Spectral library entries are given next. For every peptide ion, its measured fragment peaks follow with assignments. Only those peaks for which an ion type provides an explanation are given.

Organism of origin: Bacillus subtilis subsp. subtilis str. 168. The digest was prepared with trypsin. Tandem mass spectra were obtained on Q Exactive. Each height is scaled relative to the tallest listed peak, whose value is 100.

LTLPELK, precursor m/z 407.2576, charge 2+
1. mass_to_charge:129.103; y:24; label:y(1)-18
2. mass_to_charge:130.087; y:8; label:y(1)-17
3. mass_to_charge:147.113; y:21; label:y(1)
4. mass_to_charge:187.144; y:64; label:a(2)
5. mass_to_charge:197.129; y:30; label:b(2)-18
6. mass_to_charge:199.108; y:9; label:int. PE-28
7. mass_to_charge:215.139; y:30; label:b(2)
8. mass_to_charge:227.102; y:42; label:int. PE
9. mass_to_charge:242.188; y:6; label:y(2)-18
10. mass_to_charge:260.198; y:60; label:y(2)
11. mass_to_charge:340.187; y:40; label:int. LPE
12. mass_to_charge:371.229; y:4; label:y(3)-18
13. mass_to_charge:389.242; y:6; label:y(3)
14. mass_to_charge:425.275; y:6; label:b(4)
15. mass_to_charge:486.293; y:100; label:y(4)
16. mass_to_charge:599.377; y:54; label:y(5)
17. mass_to_charge:700.426; y:35; label:y(6)
Match confidence: 99%